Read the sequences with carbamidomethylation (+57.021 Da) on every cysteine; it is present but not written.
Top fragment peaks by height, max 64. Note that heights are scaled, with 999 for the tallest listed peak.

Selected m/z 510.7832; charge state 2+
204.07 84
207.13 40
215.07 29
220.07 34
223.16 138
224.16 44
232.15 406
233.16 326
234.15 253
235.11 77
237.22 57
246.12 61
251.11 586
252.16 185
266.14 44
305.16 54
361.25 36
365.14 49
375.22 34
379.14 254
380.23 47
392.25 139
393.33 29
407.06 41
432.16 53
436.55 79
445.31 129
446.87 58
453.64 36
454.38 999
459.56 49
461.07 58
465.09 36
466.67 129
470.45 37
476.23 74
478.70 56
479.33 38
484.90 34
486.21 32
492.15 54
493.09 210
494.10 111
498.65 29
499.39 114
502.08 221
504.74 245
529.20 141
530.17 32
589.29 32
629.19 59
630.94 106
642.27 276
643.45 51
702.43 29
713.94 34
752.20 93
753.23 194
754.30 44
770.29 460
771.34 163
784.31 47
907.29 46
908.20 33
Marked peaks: [(204.07, "y2 +GK"), (305.16, "y3 +T"), (392.25, "y4 +S"), (529.20, "y5 +H"), (642.27, "y6 +L"), (770.29, "y7 +Q"), (454.38, "y8^2+ +H"), (251.11, "b2 +IH"), (379.14, "b3 +Q"), (492.15, "b4 +L"), (375.22, "y4-17"), (753.23, "y7-17"), (445.31, "y8-18^2+"), (223.16, "a2"), (380.23, "b3 isotope"), (393.33, "y4 isotope"), (530.17, "y5 isotope"), (643.45, "y6 isotope"), (754.30, "y7-17 isotope"), (771.34, "y7 isotope")]
Putative peptide: IHQLHSTGK 99%
Chemical formula: C44H73N15O13
Theoretical neutral mass: 1019.5512 Da
Error: +0.6 ppm
Share of listed intensity explained: 50%
Cleavages seen: 7 of 8
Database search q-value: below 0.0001
Species: Bacillus subtilis
Precursor neutral mass: 1019.552 Da
Order taken from the database: G8-K9

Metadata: Species sampled: Bacillus subtilis subsp. subtilis NCIB 3610 = ATCC 6051 = DSM 10. Sample details: strain: NCIB 3610; material: pellicle biofilm cells; time: 32 h. Cleaved with trypsin. Fragmentation by HCD. Fragments were measured at unit resolution, so match them within 0.5 m/z.